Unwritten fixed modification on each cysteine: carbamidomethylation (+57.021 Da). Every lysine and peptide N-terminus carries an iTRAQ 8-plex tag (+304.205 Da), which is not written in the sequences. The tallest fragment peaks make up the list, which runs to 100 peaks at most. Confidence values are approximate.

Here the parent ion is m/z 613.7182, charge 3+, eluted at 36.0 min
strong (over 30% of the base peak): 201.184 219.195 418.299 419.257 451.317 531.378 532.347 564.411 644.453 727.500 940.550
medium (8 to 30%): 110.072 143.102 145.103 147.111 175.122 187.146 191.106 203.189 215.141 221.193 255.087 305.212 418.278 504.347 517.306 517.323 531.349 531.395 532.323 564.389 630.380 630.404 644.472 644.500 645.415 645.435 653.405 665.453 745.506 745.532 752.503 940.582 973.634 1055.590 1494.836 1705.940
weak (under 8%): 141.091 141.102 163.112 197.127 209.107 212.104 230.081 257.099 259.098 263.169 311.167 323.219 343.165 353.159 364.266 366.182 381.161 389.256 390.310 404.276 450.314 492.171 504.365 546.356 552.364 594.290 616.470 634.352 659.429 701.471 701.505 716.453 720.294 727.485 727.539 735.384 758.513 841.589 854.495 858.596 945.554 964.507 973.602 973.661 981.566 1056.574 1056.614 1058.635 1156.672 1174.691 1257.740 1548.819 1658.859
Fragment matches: 451.32 y1 +K; 564.41 y2 +L; 665.45 y3 +T; 981.57 y6 +DNS; 418.30 b1 +L; 531.38 b2 +L; 644.47 b3 +L; 745.51 b4 +T; 858.60 b5 +I; 973.63 b6 +D; 1174.69 b8 +NS; 964.51 y6-17; 727.50 b4-18; 1156.67 b8-18; 1257.74 b9-18; 616.47 a3; 343.17 internal-IDN; 305.21 intact tag
Proposed sequence: LLLTIDNSTLK
Probability correct: 0.99
Other candidates: none close
Precursor error: -0.6 ppm
Cleavages seen: 9 of 10
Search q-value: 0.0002
Observed mass: 1838.133 Da

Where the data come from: Origin (species): Arachis hypogaea. Conditions of this sample: run type: fraction series; material: shell; extract: high-pH reversed-phase peptide fraction; itraq channels: mixed treatment conditions. Cleaved with trypsin. These spectra were measured on TripleTOF 5600.